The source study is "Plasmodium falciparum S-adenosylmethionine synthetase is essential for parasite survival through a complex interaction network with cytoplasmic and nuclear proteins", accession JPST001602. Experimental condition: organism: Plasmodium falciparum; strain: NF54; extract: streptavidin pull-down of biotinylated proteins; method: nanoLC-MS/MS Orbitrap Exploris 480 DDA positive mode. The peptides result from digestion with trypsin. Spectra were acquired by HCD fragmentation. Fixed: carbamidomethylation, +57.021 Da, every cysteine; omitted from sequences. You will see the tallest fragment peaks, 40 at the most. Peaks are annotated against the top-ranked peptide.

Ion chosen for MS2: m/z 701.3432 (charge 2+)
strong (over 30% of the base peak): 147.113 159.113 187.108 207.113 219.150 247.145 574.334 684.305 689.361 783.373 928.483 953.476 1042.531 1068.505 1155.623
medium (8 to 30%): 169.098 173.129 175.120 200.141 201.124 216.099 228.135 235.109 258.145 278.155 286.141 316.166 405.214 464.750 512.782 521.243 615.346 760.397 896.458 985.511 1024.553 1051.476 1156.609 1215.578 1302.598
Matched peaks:
  147.11 y1 +K
  278.16 y2 +M
  521.24 y4 +NE
  684.31 y5 +Y
  783.37 y6 +V
  896.46 y7 +I
  953.48 y8 +G
  1068.51 y9 +N[+0.9840]
  1215.58 y10 +F
  1302.60 y11 +S
  187.11 b2 +VS
  1051.48 y9-NH3
  169.10 b2-H2O
  316.17 b3-H2O
  159.11 a2
  207.11 internal SF-CO
  235.11 internal SF
  286.14 internal N[+0.9840]GI
Peptide matches:
1. VSFN[+0.9840]GIVYNEMK (99%)
Mods: deamidation on N4; Calculated mass: 1400.6646 Da; Backbone bonds with an ion: 10 of 11; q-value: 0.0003; Neutral mass: 1400.672 Da